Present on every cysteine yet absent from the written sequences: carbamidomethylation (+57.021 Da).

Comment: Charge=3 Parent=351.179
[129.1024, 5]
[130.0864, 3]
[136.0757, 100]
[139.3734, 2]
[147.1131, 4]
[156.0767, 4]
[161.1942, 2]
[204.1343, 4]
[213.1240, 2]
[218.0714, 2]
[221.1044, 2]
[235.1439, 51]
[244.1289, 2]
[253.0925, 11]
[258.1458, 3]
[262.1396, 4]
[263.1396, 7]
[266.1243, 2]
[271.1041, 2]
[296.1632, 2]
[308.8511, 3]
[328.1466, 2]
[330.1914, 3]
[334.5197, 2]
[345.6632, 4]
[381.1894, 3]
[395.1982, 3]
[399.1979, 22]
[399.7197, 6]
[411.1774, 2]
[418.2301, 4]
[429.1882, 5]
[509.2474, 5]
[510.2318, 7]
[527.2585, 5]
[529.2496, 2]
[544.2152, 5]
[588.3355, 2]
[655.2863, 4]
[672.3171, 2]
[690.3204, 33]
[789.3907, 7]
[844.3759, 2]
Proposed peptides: {"VYVYQHDK": 0.99}
PTMs: none; Cleavages seen: 6 of 7; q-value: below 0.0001; Observed mass: 1050.515 Da
Fragment ions: y1 = 147.1131 | y2 = 262.1396 | y3 = 399.1979 | y4 = 527.2585 | y5 = 690.3204 | y5(2+) = 345.6632 | y6 = 789.3907 | y6(2+) = 395.1982 | b2 = 263.1396 | y1-H2O = 129.1024 | y1-NH3 = 130.0864 | y2-H2O = 244.1289 | y3-H2O = 381.1894 | y4-H2O = 509.2474 | y4-NH3 = 510.2318 | y5-H2O = 672.3171 | a2 = 235.1439 | internal HD = 253.0925 | internal QH = 266.1243 | internal YQH = 429.1882 | internal YQHD = 544.2152 | Imm-Y = 136.0757

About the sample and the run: The proteins had been digested by trypsin. MS2 spectra: HCD, acquired on Orbitrap Exploris 480.